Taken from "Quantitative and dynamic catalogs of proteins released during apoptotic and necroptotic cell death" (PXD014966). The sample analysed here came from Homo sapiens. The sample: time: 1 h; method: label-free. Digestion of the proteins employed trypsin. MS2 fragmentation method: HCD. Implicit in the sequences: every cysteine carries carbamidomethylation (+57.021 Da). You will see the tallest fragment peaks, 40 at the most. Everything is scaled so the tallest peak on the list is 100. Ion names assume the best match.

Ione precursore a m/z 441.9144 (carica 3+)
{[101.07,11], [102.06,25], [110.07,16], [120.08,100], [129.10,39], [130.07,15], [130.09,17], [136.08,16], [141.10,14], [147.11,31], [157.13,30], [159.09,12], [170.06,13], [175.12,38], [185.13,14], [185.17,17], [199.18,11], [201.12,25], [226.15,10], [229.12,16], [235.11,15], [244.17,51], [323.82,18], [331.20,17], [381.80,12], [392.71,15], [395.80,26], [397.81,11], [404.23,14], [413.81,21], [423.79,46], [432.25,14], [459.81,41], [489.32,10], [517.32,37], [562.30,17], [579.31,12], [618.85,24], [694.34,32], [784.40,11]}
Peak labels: y1+ 147.11; y2+ 244.17; y3+ 331.20; y4+ 432.25; y5+ 579.31; y6+ 694.34; b3+ 404.23; b4+ 517.32; y1-H2O+ 129.10; y1-NH3+ 130.09; y2-H2O+ 226.15; a4+ 489.32; Q immonium 101.07; F immonium 120.08
Sequences that fit:
* KFQILDFTSPK (confident, 99%)
PTMs: none; Formula: C63H98N14O17; Theoretical neutral mass: 1322.7234 Da; Error: -1.6 ppm; Explained intensity: 43%; Bond coverage: 8 of 10; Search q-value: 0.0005; Source protein: Large ribosomal subunit protein uL1m (MRPL1, Q9BYD6); Protein positions: 108-118; Taxon: Homo sapiens